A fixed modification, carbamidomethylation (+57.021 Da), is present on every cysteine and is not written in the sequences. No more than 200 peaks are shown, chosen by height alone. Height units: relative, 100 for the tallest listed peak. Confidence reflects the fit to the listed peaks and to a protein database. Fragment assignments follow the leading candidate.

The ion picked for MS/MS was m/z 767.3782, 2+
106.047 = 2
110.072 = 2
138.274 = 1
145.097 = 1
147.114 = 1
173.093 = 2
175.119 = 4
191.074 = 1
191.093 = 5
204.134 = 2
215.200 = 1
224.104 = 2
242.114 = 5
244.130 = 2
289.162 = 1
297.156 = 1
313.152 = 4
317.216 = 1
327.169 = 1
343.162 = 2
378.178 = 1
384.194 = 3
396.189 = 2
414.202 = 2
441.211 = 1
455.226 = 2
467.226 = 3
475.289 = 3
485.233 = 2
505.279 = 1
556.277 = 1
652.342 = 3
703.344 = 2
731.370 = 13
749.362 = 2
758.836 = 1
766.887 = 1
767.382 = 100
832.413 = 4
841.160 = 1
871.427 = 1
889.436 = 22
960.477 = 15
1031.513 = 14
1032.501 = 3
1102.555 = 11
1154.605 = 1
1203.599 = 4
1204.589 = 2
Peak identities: 175.119 -> y1; 505.279 -> y5; 731.370 -> y7; 832.413 -> y8; 889.436 -> y9; 960.477 -> y10; 1031.513 -> y11; 1102.555 -> y12; 1203.599 -> y13; 173.093 -> b2; 871.427 -> y9-H2O; 242.114 -> b3-H2O; 313.152 -> b4-H2O; 414.202 -> b5-H2O; 485.233 -> b6-H2O; 556.277 -> b7-H2O; 145.097 -> a2; 767.382 -> precursor++; 244.130 -> int ATA; 327.169 -> int AGTP
Best hit: ATSATAAAGTPETGTAR, probability 99%
Molecular formula: C61H104N20O26 | Error: -0.8 ppm | Intensity explained: 79% | Protein's organism: Streptomyces rimosus | Order taken from the database: A1-T2, S3-A4, P11-E12, T13-A16

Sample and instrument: The sample was sourced from Streptomyces rimosus subsp. rimosus. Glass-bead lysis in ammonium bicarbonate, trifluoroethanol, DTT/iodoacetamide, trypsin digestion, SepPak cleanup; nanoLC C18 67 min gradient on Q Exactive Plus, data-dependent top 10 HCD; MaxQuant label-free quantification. The proteins underwent trypsin digestion. The software merged each recognised isotope cluster into one peak at charge 1.